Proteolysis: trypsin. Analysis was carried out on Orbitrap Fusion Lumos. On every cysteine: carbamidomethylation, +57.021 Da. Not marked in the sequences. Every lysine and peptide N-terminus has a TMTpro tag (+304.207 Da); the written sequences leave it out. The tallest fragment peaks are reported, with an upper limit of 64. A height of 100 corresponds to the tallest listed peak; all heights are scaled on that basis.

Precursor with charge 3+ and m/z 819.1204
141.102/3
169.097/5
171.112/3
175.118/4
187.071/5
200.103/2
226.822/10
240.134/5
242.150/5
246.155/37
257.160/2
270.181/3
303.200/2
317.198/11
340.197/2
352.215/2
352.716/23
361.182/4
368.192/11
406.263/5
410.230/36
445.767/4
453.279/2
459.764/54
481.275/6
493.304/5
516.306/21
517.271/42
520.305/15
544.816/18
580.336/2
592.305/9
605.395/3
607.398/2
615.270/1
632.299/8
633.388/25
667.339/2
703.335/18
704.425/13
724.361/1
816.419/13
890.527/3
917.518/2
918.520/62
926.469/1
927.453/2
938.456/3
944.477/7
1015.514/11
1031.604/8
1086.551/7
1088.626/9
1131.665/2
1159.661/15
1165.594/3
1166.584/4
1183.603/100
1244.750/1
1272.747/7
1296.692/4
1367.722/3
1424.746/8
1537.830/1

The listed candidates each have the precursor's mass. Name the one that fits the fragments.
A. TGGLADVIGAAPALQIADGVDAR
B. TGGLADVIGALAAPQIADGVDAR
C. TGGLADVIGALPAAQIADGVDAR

C, sequence TGGLADVIGALPAAQIADGVDAR. Compare the matched b and y ions: 20 for A, 23 for B and 25 for C.

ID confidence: 0.99
Matched peaks: 175.12 = y1, 246.16 = y2, 361.18 = y3, 517.27 = y5, 632.30 = y6, 703.34 = y7, 816.42 = y8, 944.48 = y9, 1015.51 = y10, 1086.55 = y11, 1183.60 = y12, 592.31 = y12 2+, 1296.69 = y13, 1367.72 = y14, 1424.75 = y15, 1537.83 = y16, 406.26 = b1, 520.31 = b3, 633.39 = b4, 704.43 = b5, 918.52 = b7, 1031.60 = b8, 1088.63 = b9, 1159.66 = b10, 1272.75 = b11, 615.27 = y6-NH3, 926.47 = y9-H2O, 927.45 = y9-NH3, 1165.59 = y12-H2O, 1166.58 = y12-NH3, 605.40 = a4, 890.53 = a7, 1131.67 = a10, 1244.75 = a11, 141.10 = internal-PA-CO, 169.10 = internal-PA, 171.11 = internal-GL, 187.07 = internal-AD, 200.10 = internal-AQ, 240.13 = internal-PAA, 242.15 = internal-QI, 270.18 = internal-VIG, 368.19 = internal-PAAQ, 481.28 = internal-PAAQI